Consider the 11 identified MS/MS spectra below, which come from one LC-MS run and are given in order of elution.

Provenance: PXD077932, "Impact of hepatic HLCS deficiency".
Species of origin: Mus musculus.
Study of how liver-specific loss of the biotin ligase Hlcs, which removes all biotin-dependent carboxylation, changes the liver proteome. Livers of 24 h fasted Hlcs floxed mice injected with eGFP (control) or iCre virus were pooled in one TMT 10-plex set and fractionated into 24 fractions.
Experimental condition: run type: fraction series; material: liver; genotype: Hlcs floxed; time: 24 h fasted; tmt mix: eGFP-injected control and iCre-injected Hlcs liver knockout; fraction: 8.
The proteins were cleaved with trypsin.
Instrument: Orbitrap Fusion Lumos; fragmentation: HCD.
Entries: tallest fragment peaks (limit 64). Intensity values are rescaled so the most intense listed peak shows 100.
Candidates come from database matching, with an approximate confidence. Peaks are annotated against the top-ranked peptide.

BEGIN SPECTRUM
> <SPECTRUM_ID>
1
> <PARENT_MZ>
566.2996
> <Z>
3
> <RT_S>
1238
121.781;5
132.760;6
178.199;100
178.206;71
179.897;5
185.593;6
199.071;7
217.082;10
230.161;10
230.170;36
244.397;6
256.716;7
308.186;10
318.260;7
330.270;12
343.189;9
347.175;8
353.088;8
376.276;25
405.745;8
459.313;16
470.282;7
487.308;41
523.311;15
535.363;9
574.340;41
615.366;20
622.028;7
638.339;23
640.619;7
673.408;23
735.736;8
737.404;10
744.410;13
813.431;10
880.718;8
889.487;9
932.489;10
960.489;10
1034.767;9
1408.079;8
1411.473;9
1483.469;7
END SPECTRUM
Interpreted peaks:
tag ion 230.17
b3²⁺ 308.19
a1 330.27
y1 376.28
a2 459.31
b2-NH3 470.28
b2 487.31
y2 523.31
y3-CH4SO 574.34
b3 615.37
y3 638.34
y4-CH4SO 673.41
y4 737.40
b4 744.41
b5-H2O 813.43
y6-CH4SO 889.49
a6 932.49
b6 960.49
Top candidate: K(+229.16)EQESEVDM(+15.99)K(+229.16) (high, 90%)
Matched intensity: 49%; Backbone bonds with an ion: 7 of 9; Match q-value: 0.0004; From protein: NADH dehydrogenase [ubiquinone] iron-sulfur protein 8, mitochondrial (Ndufs8, Q8K3J1); Order taken from the database: K1-E2, S5-E6

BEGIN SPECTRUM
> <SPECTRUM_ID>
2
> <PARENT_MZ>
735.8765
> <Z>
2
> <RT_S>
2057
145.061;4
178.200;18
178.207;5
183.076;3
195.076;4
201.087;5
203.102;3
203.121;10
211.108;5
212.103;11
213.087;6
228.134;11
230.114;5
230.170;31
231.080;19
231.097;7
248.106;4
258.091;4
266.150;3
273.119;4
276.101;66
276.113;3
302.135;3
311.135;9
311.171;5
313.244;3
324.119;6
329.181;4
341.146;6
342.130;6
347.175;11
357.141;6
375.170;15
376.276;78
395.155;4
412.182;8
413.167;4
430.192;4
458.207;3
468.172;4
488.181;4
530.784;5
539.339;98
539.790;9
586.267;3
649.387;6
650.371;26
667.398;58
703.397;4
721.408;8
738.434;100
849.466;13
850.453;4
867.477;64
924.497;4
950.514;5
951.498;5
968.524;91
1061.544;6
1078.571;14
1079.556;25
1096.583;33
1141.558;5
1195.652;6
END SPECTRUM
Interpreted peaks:
b2 145.06
EA-H2O internal 183.08
EA internal 201.09
TE-CO internal 203.10
QT-H2O internal 212.10
TE-H2O internal 213.09
VQ internal 228.13
QT internal 230.11
tag ion 230.17
TE internal 231.10
a3 248.11
b3-H2O 258.09
b3 276.10
TEA internal 302.14
VQT-H2O internal 311.17
VQT internal 329.18
a4 347.18
b4 375.17
y1 376.28
QTEA internal 430.19
y2 539.34
y7-H2O²⁺ 539.79
b6-H2O 586.27
y3-H2O 649.39
y3-NH3 650.37
y3 667.40
y4-NH3 721.41
y4 738.43
y5-H2O 849.47
y5-NH3 850.45
y5 867.48
y6-H2O 950.51
y6-NH3 951.50
y6 968.52
y7-H2O 1078.57
y7-NH3 1079.56
y7 1096.58
y8 1195.65
Top candidate: SGMVQTEAQYK(+229.16) (very high, 99%)
Matched intensity: 84%; Backbone bonds with an ion: 9 of 10; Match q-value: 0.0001; From protein: Tyrosine-protein phosphatase non-receptor type 6 (Ptpn6, P29351); Order taken from the database: S1-G2

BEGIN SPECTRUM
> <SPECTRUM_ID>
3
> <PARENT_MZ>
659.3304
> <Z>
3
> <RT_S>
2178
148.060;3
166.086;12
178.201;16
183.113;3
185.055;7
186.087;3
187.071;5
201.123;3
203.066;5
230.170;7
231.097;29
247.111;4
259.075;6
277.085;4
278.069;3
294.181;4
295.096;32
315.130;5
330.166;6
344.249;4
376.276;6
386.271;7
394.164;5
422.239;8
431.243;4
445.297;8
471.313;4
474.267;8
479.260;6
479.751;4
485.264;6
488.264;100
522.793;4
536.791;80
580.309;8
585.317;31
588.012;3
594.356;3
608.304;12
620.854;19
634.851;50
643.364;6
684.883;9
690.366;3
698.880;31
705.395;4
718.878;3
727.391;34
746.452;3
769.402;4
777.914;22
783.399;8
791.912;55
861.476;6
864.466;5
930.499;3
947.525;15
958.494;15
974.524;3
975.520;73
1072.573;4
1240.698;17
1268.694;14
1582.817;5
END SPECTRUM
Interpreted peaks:
y1 148.06
QG internal 186.09
GE internal 187.07
tag ion 230.17
y2-CH4SO 231.10
VM(+15.99) internal 247.11
y2-H2O 277.09
PPV internal 294.18
y2 295.10
QGE internal 315.13
y3-CH4SO 330.17
b1 386.27
y3 394.16
b5-H2O²⁺ 422.24
b5²⁺ 431.24
b6-H2O²⁺ 479.26
b6-NH3²⁺ 479.75
b6²⁺ 488.26
b7²⁺ 536.79
b8²⁺ 585.32
b3-NH3 594.36
PPVQGE internal 608.30
b9²⁺ 634.85
b10-NH3²⁺ 690.37
b10²⁺ 698.88
b11-NH3²⁺ 718.88
b11²⁺ 727.39
b12-NH3²⁺ 783.40
b12²⁺ 791.91
b5 861.48
a6 947.53
b6-NH3 958.49
b6 975.52
b7 1072.57
a9 1240.70
b9 1268.69
b12 1582.82
Top candidate: (+229.16)-RPQYSNPPVQGEVM(+15.99)E (very high, 99%)
Matched intensity: 79%; Backbone bonds with an ion: 11 of 14; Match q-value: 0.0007; From protein: Y-box-binding protein 1 (Ybx1, P62960); Termini: one end was not made by the enzyme; Order taken from the database: P2-S5

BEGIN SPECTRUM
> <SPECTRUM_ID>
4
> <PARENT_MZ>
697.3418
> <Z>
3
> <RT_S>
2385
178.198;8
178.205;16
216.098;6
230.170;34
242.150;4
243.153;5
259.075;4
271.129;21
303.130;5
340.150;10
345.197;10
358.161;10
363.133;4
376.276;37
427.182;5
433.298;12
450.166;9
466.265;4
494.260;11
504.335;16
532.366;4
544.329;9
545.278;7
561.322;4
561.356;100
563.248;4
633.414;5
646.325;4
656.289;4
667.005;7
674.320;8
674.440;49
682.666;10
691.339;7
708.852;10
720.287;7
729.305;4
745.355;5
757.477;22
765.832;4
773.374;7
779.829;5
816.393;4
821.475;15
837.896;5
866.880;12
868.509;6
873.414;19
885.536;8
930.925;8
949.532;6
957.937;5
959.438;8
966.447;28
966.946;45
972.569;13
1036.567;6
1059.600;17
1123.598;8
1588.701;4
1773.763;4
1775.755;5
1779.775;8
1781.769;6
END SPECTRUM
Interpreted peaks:
tag ion 230.17
b1 345.20
y1 376.28
y2 433.30
y3 532.37
b3 545.28
y4 633.41
a4 646.33
b4 674.32
p-H2O³⁺ 691.34
y12²⁺ 708.85
b5 745.36
y13²⁺ 773.37
b6 816.39
y14²⁺ 837.90
y15²⁺ 873.41
Top candidate: (+229.16)-DAEEAATGEC(+57.02)TATVGK(+229.16) with a sodium ion in place of a proton (+21.982 Da) (unlocalised) (high, 90%)
From protein: Kininogen-1 (Kng1, O08677)

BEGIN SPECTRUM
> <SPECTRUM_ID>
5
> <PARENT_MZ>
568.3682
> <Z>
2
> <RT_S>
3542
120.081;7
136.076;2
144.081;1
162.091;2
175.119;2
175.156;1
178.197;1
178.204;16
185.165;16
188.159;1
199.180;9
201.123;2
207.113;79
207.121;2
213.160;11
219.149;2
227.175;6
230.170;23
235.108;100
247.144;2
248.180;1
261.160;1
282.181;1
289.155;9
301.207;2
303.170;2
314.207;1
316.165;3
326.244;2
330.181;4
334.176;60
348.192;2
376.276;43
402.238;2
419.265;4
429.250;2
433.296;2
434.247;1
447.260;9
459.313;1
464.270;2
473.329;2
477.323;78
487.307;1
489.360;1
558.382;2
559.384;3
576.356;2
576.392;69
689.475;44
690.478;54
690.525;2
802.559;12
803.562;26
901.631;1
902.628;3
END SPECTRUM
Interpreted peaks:
imm F 120.08
VI-CO internal 185.17
II-CO internal 199.18
VT internal 201.12
a2 207.11
VI internal 213.16
FV-CO internal 219.15
II internal 227.18
tag ion 230.17
b2 235.11
FV internal 247.14
IVT internal 314.21
b3-H2O 316.17
VII internal 326.24
b3 334.18
y1 376.28
a4 419.27
b4-H2O 429.25
b4 447.26
y2-H2O 459.31
y2 477.32
y3-H2O 558.38
y3 576.39
y4 689.48
y5 802.56
y6 901.63
Top candidate: SFVIIVTK(+229.16) (very high, 99%)
Matched intensity: 80%; Backbone bonds with an ion: 6 of 7; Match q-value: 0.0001; From protein: Phosphopantothenate--cysteine ligase (Ppcs, Q8VDG5); Order taken from the database: S1-F2

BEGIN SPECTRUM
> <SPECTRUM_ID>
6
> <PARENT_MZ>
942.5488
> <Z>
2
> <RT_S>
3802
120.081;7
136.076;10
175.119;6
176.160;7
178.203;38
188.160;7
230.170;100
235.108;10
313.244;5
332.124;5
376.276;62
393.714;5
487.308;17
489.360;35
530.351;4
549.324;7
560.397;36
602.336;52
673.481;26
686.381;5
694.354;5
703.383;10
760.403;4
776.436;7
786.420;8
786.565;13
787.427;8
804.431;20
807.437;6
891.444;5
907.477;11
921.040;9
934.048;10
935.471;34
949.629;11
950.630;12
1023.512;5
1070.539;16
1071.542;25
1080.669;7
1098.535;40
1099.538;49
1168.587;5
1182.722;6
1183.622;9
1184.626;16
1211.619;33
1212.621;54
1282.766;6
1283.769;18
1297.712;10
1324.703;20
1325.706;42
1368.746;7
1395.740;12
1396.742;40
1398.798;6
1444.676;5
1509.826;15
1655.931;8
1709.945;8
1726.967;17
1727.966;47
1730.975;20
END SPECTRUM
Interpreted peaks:
imm Y 136.08
tag ion 230.17
y1 376.28
b2 487.31
y2 489.36
y3 560.40
b3 602.34
y4 673.48
b4 703.38
a5 776.44
b5-H2O 786.42
y5 786.57
b5 804.43
a6 907.48
b6 935.47
y6 949.63
y6 13C 950.63
a7 1070.54
y7 1080.67
b7 1098.54
b7 13C 1099.54
a8 1183.62
b8 1211.62
y9 1282.77
b9 1324.70
b10 1395.74
Top candidate: K(+229.16)EDTTMYLLALK(+229.16) (high, 95%) or (+229.16)-KEDTTMYLLALK(+229.16) (very low, 5%)
Matched intensity: 56%; Backbone bonds with an ion: 10 of 11; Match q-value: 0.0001; From protein: Microsomal triglyceride transfer protein large subunit (Mttp, O08601); Order taken from the database: K1-E2

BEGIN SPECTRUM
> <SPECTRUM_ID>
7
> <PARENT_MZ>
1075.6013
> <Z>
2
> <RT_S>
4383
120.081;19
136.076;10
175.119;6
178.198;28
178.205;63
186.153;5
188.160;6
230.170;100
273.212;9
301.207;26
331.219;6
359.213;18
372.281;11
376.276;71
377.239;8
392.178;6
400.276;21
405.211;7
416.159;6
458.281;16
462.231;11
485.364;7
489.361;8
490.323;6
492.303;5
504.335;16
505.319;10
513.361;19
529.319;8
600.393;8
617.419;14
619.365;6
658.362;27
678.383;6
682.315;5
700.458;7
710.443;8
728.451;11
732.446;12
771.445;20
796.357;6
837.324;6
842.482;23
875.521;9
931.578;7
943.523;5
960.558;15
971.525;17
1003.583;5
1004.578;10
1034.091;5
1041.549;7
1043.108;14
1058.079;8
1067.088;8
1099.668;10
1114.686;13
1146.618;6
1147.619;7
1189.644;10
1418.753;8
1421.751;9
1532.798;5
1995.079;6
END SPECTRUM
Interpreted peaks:
imm F 120.08
tag ion 230.17
a1 273.21
b1 301.21
a2 372.28
y1 376.28
b2 400.28
a3 485.36
y2 505.32
b3 513.36
b4 600.39
a5 700.46
b5-H2O 710.44
b5 728.45
y4 732.45
b6 875.52
y6-NH3 943.52
y6 960.56
b7 1003.58
b7 13C 1004.58
y8 1146.62
y8 13C 1147.62
b9 1189.64
y10 1421.75
Top candidate: (+229.16)-AVLSQFQADLDNLEK(+229.16) selected as M+1 (very high, 99%)
Matched intensity: 47%; Backbone bonds with an ion: 11 of 14; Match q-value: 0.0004; From protein: Polyunsaturated fatty acid lipoxygenase ALOX12 (Alox12, P39655); Order taken from the database: A8-D9, L10-D11, N12-L13

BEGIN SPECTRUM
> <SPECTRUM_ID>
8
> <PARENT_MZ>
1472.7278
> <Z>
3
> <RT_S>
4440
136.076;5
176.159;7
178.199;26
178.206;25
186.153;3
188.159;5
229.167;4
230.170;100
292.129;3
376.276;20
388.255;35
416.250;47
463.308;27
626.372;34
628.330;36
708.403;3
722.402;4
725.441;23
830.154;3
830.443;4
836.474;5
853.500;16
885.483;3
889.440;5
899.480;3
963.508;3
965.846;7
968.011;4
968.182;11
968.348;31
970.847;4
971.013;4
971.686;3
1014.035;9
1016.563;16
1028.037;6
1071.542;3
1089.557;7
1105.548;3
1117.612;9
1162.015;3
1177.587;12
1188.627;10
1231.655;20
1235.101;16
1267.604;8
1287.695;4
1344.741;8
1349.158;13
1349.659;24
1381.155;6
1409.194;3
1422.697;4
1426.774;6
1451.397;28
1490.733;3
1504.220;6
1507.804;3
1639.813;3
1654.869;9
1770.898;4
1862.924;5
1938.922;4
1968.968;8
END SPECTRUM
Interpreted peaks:
imm Y 136.08
tag ion 230.17
YQ internal 292.13
y1 376.28
a1 388.26
b1 416.25
y2 463.31
y3 626.37
b3 628.33
b10²⁺ 722.40
y4 725.44
y5-NH3 836.47
y5 853.50
b5 889.44
b13²⁺ 899.48
b14²⁺ 963.51
y6 1016.56
b15²⁺ 1028.04
b7-H2O 1071.54
b7 1089.56
y7 1117.61
b8 1188.63
y8 1231.66
b9 1287.70
y9 1344.74
b21²⁺ 1381.16
b10-NH3 1426.77
y10 1507.80
y11 1654.87
Top candidate: (+229.16)-WPDFNTVVVRPQEQEM(+15.99)TDDLDFYINTYQVYSK(+229.16) selected as M+1 (very high, 99%)
Matched intensity: 61%; Backbone bonds with an ion: 21 of 31; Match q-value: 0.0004; From protein: Glycine N-acyltransferase (Glyat, Q91XE0); Order taken from the database: P2-D3, F4-N5, T6-V7, P11-E13, M16-D21

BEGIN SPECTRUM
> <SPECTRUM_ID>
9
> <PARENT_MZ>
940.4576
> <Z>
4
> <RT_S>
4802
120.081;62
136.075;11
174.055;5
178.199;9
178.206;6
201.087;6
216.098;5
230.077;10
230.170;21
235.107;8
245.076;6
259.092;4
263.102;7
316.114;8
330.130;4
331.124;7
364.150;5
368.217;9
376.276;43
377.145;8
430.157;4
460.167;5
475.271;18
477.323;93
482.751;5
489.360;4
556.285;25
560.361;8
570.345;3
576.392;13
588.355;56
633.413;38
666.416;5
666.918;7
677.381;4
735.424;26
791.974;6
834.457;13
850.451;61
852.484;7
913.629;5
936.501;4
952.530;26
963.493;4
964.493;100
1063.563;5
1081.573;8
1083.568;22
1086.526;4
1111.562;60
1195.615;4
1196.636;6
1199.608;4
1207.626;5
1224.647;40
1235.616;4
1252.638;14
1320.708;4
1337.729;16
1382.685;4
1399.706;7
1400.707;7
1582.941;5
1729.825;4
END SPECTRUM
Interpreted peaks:
imm F 120.08
imm Y 136.08
EA internal 201.09
TN internal 216.10
DN internal 230.08
tag ion 230.17
AY internal 235.11
DE internal 245.08
EE internal 259.09
FD internal 263.10
DEA internal 316.11
AEE internal 330.13
TND internal 331.12
EAY internal 364.15
y1 376.28
FDN internal 377.15
NDEA internal 430.16
TNDE internal 460.17
b3 475.27
y2 477.32
a4 560.36
b4-H2O 570.35
y3 576.39
b4 588.36
y4 633.41
b5 735.42
y5-NH3 834.46
b6 850.45
a7 936.50
y6 952.53
b7 964.49
y7-H2O 1063.56
y7 1081.57
a8 1083.57
b8 1111.56
y8 1195.62
b9-NH3 1207.63
b9 1224.65
y9-NH3 1235.62
y9 1252.64
b10-NH3 1320.71
b10 1337.73
y10-NH3 1382.69
y10 1399.71
y10 13C 1400.71
Top candidate: (+229.16)-SGTIFDNFLITNDEAYAEEFGNETW(+31.99)GVTK(+229.16) (high, 90%)
Matched intensity: 88%; Backbone bonds with an ion: 17 of 28; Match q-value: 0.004; From protein: Calreticulin (Calr, P14211); Order taken from the database: S1-T3, T11-E19, T24-W25

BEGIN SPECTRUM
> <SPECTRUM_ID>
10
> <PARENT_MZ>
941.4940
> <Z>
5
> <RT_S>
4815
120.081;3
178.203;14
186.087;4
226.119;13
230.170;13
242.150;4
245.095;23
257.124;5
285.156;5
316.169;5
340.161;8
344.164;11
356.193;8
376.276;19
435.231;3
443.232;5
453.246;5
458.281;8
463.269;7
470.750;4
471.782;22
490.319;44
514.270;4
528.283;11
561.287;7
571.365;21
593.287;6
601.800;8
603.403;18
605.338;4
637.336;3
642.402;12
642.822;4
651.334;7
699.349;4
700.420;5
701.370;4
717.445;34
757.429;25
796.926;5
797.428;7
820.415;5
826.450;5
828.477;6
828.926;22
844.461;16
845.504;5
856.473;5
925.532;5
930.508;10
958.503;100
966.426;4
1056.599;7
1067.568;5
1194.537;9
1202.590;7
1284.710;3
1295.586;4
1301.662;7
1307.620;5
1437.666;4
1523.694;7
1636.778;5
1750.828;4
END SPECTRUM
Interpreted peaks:
AN internal 186.09
PQ internal 226.12
tag ion 230.17
AVA internal 242.15
PM(+15.99) internal 245.10
ANA internal 257.12
VAN internal 285.16
NPQ internal 340.16
PM(+15.99)V internal 344.16
QNI internal 356.19
y1 376.28
PM(+15.99)VV internal 443.23
LNPQ internal 453.25
b2 458.28
y6-NH3²⁺ 463.27
y6²⁺ 471.78
y2 490.32
PM(+15.99)VVA internal 514.27
b3 571.37
y3 603.40
b4 642.40
y4-NH3 700.42
y4 717.45
b5 757.43
b6-H2O 826.45
y5-NH3 828.48
b6 844.46
y5 845.50
y13²⁺ 856.47
y6-NH3 925.53
a7 930.51
b7 958.50
y7 1056.60
b9 1202.59
y9 1284.71
b10 1301.66
Top candidate: (+229.16)-DLIADSNPM(+15.99)VVANAVAALSEISESHPNSNLLDLNPQNINK(+229.16) selected as M+1 (high, 85%)
Matched intensity: 74%; Backbone bonds with an ion: 17 of 39; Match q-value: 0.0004; From protein: AP-2 complex subunit beta (Ap2b1, Q9DBG3); Order taken from the database: D1-L2, P8-M9, V11-N27, S28-L31, D32-L33

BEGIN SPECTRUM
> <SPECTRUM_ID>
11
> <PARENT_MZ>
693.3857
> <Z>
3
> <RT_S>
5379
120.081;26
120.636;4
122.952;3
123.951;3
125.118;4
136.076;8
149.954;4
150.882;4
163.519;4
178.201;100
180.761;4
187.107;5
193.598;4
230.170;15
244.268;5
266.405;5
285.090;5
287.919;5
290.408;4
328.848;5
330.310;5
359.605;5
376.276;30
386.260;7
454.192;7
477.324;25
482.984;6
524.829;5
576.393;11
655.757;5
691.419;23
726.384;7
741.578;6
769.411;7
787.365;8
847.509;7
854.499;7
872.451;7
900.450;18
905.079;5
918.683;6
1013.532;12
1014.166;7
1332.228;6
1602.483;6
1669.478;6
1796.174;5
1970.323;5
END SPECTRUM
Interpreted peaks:
imm F 120.08
tag ion 230.17
y1 376.28
y2 477.32
y3 576.39
y4 691.42
b8 769.41
y6 847.51
a9 872.45
b9 900.45
b10 1013.53
Top candidate: LPGISETAMIFAGVDVTK(+229.16) (high, 90%)
Matched intensity: 38%; Backbone bonds with an ion: 8 of 17; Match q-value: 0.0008; From protein: Succinate dehydrogenase [ubiquinone] flavoprotein subunit, mitochondrial (Sdha, Q8K2B3); Order taken from the database: L1-A8, F11-A12, G13-V14